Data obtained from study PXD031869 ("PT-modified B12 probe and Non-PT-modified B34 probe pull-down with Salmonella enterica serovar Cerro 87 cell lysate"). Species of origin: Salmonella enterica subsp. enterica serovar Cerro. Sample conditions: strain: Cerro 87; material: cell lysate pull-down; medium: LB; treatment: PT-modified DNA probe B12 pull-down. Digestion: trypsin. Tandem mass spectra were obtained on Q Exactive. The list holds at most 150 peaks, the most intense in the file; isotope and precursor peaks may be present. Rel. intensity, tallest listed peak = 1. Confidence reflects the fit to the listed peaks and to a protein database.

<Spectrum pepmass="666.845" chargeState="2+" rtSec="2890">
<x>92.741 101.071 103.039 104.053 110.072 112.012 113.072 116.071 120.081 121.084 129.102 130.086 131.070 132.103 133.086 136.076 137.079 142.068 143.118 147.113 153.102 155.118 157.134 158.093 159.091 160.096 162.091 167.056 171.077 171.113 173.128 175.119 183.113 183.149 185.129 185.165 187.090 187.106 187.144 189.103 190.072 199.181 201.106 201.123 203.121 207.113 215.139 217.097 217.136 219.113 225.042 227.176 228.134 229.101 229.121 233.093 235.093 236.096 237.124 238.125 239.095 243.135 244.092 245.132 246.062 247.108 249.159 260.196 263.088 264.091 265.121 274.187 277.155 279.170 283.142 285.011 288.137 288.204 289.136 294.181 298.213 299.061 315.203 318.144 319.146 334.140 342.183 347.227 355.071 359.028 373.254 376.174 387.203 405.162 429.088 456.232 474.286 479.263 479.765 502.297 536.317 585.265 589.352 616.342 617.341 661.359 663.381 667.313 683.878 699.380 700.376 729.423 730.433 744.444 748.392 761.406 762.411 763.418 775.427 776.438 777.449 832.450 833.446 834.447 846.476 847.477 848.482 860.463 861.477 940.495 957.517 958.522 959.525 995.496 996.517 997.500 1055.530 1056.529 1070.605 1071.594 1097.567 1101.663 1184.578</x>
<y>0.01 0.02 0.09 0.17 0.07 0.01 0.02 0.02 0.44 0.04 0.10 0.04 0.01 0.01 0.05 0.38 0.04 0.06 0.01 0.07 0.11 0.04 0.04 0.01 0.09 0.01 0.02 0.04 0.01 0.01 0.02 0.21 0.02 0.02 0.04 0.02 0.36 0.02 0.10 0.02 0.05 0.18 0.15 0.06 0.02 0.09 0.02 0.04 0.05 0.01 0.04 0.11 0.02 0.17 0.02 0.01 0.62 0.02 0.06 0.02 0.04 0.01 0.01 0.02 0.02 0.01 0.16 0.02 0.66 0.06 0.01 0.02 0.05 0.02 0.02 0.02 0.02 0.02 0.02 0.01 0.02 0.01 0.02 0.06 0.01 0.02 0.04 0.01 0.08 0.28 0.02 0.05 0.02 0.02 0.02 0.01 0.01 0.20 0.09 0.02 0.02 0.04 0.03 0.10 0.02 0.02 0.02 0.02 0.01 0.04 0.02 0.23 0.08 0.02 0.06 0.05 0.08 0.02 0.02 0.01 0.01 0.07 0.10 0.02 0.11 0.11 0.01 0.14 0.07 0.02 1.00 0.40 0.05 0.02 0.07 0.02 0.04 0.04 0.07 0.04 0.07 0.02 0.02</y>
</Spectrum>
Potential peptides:
  MMIPMINEVVR [99%]
Mods: none
Calculated mass: 1331.6764 Da
Share of listed intensity explained: 42%
Observed mass: 1331.675 Da
Peak annotations:
m/z 104.053: immonium M
m/z 158.093: y1-NH3
m/z 175.119: y1
m/z 235.093: a2
m/z 236.096: a2 M+1
m/z 263.088: b2
m/z 264.091: b2 M+1
m/z 274.187: y2
m/z 342.183: int(MIP)
m/z 373.254: y3
m/z 376.174: b3
m/z 479.263: y8++
m/z 479.765: y8++ M+1
m/z 502.297: y4
m/z 585.265: int(PMINE)
m/z 616.342: y5
m/z 617.341: y5 M+1
m/z 729.423: y6
m/z 730.433: y6 M+1
m/z 860.463: y7
m/z 940.495: y8-NH3
m/z 957.517: y8
m/z 958.522: y8 M+1
m/z 959.525: y8 M+2
m/z 1070.605: y9